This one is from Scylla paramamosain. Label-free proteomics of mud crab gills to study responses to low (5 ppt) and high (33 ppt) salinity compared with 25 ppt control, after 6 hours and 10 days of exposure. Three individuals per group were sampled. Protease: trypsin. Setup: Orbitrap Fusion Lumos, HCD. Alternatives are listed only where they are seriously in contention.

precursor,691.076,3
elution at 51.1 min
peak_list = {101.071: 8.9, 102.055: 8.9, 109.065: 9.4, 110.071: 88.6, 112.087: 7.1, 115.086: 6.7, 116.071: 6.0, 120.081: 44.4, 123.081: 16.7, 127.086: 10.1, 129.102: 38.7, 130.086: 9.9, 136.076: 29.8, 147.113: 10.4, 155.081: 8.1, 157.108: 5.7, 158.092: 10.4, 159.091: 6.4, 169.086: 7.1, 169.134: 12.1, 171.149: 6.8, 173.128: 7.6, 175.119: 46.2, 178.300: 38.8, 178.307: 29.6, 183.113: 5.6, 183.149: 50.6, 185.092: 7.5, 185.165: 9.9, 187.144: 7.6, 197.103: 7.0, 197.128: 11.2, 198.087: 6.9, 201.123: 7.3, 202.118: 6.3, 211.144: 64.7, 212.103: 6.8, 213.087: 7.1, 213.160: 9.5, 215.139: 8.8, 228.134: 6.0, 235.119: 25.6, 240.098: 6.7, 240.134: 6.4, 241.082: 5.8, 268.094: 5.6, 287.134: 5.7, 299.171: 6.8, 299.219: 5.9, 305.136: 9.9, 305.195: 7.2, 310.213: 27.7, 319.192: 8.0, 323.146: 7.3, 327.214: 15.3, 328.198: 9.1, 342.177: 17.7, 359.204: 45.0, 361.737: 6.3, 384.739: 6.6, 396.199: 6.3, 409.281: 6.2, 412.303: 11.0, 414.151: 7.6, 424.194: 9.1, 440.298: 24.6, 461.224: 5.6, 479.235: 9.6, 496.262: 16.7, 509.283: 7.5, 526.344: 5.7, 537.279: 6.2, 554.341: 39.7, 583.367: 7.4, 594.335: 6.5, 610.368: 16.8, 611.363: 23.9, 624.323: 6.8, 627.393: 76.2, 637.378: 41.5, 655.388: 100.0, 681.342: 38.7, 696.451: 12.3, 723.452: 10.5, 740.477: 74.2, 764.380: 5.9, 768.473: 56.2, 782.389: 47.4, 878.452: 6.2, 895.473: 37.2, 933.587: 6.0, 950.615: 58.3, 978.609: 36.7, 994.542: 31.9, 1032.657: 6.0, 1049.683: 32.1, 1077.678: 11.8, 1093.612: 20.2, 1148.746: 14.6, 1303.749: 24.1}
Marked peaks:
175.119 y1
359.204 y3
496.262 y4
624.323 y5
681.342 y6
782.389 y7
895.473 y8
994.542 y9
1093.612 y10
1303.749 y12
327.214 b3
440.298 b4
554.341 b5
655.388 b6
328.198 b6(2+)
768.473 b7
384.739 b7(2+)
978.609 b9
1077.678 b10
157.108 y1-H2O
158.092 y1-NH3
342.177 y3-NH3
479.235 y4-NH3
764.380 y7-H2O
878.452 y8-NH3
197.103 b2-NH3
637.378 b6-H2O
319.192 b6-H2O(2+)
299.219 a3
412.303 a4
526.344 a5
627.393 a6
740.477 a7
950.615 a9
1049.683 a10
183.149 internal IP-CO
185.092 internal PS
185.165 internal LV-CO
187.144 internal TI-CO
197.128 internal TI-H2O
211.144 internal IP
213.160 internal LV
215.139 internal TI
228.134 internal IN
235.119 internal HP
287.134 internal TGQ
310.213 internal PLV
323.146 internal GQH
409.281 internal PLVV
424.194 internal TGQH
101.071 imm(Q)
110.071 imm(H)
112.087 imm(R-NH3)
Possible identities:
#1 RGIINTIPLVVLTGQHPSR (99%)
PTMs: none
Elemental formula: C92H159N29O25
Calculated mass: 2070.2062 Da
Matched intensity: 71%
Bonds covered: 14 of 18
Observed mass: 2070.206 Da